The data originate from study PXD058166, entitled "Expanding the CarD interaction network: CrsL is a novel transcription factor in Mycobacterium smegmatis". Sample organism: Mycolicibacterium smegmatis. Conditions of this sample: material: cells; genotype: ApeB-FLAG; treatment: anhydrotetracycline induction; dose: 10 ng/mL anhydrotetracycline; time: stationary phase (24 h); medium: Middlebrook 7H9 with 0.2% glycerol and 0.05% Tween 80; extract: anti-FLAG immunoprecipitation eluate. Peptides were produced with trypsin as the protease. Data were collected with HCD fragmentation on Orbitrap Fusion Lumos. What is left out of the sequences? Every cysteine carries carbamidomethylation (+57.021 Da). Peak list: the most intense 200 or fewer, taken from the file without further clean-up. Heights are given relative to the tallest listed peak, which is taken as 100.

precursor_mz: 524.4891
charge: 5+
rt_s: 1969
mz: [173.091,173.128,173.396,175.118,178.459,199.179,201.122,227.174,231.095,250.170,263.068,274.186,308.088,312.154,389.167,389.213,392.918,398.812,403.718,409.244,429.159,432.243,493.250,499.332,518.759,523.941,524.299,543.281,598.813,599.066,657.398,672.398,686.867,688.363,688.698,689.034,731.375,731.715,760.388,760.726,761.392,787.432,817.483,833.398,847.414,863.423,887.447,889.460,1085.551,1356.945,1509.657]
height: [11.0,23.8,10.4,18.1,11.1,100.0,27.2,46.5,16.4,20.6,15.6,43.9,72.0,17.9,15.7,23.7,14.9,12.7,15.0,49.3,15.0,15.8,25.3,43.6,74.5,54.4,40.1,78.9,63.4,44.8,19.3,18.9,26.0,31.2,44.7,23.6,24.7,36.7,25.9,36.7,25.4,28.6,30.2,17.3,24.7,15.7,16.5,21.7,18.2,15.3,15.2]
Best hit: LLLSETALNKHLAEPTDDSAPKVR - 90%
PTMs: none
Elemental formula: C114H192N32O38
Monoisotopic mass: 2617.4075 Da
Explained intensity: 44%
Protein: ATP synthase subunit b-delta (atpFH, A0R203)
Neutral mass: 2617.409 Da
Fragment matches:
a2 199.179
y10(2+) 543.281
b2 227.174
y19(3+) M+1 688.698
y2 274.186
y4 499.332
y20(3+) M+1 731.715
y21(3+) M+1 760.726
y19(3+) 688.363
y21(3+) 760.388
y20(3+) 731.375
y19(3+) M+2 689.034
y16(2+) 889.460
y4(2+) 250.170
y6 657.398
y10 1085.551
y1 175.118
y8 887.447
internal-SETA 389.167
internal-PTDD 429.159